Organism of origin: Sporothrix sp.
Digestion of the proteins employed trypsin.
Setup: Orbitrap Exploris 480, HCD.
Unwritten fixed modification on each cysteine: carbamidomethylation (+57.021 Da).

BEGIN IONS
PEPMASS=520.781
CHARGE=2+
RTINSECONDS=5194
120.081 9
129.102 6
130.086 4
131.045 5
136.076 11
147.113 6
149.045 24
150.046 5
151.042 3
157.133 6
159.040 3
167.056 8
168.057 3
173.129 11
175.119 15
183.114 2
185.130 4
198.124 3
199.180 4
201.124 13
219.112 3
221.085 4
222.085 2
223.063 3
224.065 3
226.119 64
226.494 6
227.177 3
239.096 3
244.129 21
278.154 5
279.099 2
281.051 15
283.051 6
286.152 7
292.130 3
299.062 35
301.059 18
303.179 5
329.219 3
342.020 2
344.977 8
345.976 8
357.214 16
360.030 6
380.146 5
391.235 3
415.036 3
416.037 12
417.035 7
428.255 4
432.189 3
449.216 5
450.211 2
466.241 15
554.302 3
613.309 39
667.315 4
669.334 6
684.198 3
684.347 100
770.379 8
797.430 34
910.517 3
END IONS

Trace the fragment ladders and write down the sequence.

The uncharged mass of the precursor at m/z 520.781 (2+) is 1039.547 Da.

y ladder as read from the C-terminus, with water plus a proton (19.018) as the base:
y1 175.119: +156.101 = R
y2 303.179: +128.060 = Q
y3 466.241: +163.062 = Y
y4 613.309: +147.068 = F
y5 684.347: +71.038 = A
y6 797.430: +113.083 = L/I
y7 910.517: +113.087 = L/I
Gap between the last y ion and the whole peptide (MH+): 130.04 = S with the terminal +43.01

Beginning at a proton (1.007), read the b ions from the N-terminus:
b1 131.045: +130.038 = S with the terminal +43.01
b2 244.129: +113.084 = L/I
b3 357.214: +113.085 = L/I
b4 428.255: +71.041 = A

Match = (carb)-SLIAFYQR, mass (calc.) = 1039.545 Da. The masses do not tell L from I, so that choice is not read from the ladders.

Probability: 90%
Matched peaks:
immonium F 120.08
b1 131.05
immonium Y 136.08
int(IA-CO) 157.13
y1 175.12
int(IA) 185.13
int(LI-CO) 199.18
int(AF) 219.11
b2-H2O 226.12
int(LI) 227.18
b2 244.13
y2-NH3 286.15
int(YQ) 292.13
y2 303.18
a3 329.22
b3 357.21
b4 428.26
y3-NH3 449.22
y3 466.24
y4 613.31
y5-NH3 667.32
y5 684.35
y6 797.43
y7 910.52